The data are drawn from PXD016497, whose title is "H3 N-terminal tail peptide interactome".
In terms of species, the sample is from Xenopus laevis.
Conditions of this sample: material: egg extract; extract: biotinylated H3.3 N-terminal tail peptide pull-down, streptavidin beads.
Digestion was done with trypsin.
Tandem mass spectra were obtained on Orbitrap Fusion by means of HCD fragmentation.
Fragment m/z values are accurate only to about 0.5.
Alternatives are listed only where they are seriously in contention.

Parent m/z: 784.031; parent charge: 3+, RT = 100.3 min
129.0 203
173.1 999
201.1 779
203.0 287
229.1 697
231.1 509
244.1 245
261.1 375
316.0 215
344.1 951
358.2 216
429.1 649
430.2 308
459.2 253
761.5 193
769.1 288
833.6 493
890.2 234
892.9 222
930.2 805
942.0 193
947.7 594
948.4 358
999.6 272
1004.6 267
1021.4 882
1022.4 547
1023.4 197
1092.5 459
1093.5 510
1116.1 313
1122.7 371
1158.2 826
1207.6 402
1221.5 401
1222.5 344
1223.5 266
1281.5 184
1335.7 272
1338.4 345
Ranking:
1. [+42.0106]-ADDIDIEAMLEAPYQKDENK (secure)
PTMs: acetylation on the N-terminus | Calculated monoisotopic mass: 2349.0682 Da | Intensity explained: 50% | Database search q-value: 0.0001 | Residues whose order the peaks leave open: A1-D2, A8-L10, P13-Y14, Q15-E18, N19-K20
Fragment matches: 344.1: b3, 1021.4: y8, 201.1: a2, 229.1: b2, 947.7: y16^2+, 1022.4: y8 isotope, 1093.5: b19-18^2+, 833.6: y14^2+, 1092.5: y9, 1221.5: y10, 261.1: y2, 1222.5: y10 isotope, 769.1: y13^2+, 244.1: y2-17, 890.2: y15^2+, 316.0: a3, 129.0: y1-18, 761.5: y6